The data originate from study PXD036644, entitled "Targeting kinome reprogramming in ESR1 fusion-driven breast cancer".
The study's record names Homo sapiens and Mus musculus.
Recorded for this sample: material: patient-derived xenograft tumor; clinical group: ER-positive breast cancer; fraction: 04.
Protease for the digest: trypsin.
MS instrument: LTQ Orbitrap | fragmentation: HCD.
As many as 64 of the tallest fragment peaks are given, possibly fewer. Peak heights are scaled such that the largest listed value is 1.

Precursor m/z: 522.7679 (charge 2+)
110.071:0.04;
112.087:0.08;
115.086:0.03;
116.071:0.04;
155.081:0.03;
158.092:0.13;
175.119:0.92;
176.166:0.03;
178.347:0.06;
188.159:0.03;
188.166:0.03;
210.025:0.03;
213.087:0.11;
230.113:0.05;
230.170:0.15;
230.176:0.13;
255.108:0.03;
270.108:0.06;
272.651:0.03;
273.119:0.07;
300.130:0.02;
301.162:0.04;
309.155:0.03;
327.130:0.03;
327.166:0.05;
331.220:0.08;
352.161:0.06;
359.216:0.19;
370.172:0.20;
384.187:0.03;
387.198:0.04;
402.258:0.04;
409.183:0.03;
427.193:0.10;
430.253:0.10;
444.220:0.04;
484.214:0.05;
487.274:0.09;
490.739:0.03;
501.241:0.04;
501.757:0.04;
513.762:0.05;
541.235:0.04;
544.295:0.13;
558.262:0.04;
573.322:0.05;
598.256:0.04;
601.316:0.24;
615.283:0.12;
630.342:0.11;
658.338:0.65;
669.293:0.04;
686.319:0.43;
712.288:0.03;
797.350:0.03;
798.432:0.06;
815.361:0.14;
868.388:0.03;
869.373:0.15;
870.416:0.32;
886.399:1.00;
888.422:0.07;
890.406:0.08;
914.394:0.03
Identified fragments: 175.119 y1+; 387.198 y3+; 444.220 y4+; 501.241 y5+; 558.262 y6+; 615.283 y7+; 686.319 y8+; 359.216 b1+; 430.253 b2+; 487.274 b3+; 544.295 b4+; 601.316 b5+; 658.338 b6+; 870.416 b8+; 158.092 y1-NH3+; 273.119 y2-NH3+; 370.172 y3-NH3+; 427.193 y4-NH3+; 484.214 y5-NH3+; 541.235 y6-NH3+; 598.256 y7-NH3+; 669.293 y8-NH3+; 331.220 a1+; 402.258 a2+; 573.322 a5+; 630.342 a6+; 513.762 parent-H2O++; 155.081 int(GP); 213.087 int(PD); 270.108 int(GPD); 327.130 int(GGPD); 112.087 immonium R-NH3; 230.170 cleaved tag
First choice: (+229.16)-EAGGGGPDR - 99%
PTMs: a TMT 6/10/11-plex tag on the N-terminus
Chemical formula: C39[13C]4H70N13[15N]O16
Theoretical neutral mass: 1043.5199 Da
Error: +1.3 ppm
Bonds covered: 7 of 8
Protein's organism: Homo sapiens
Observed mass: 1043.521 Da
Residues whose order the peaks leave open: P7-D8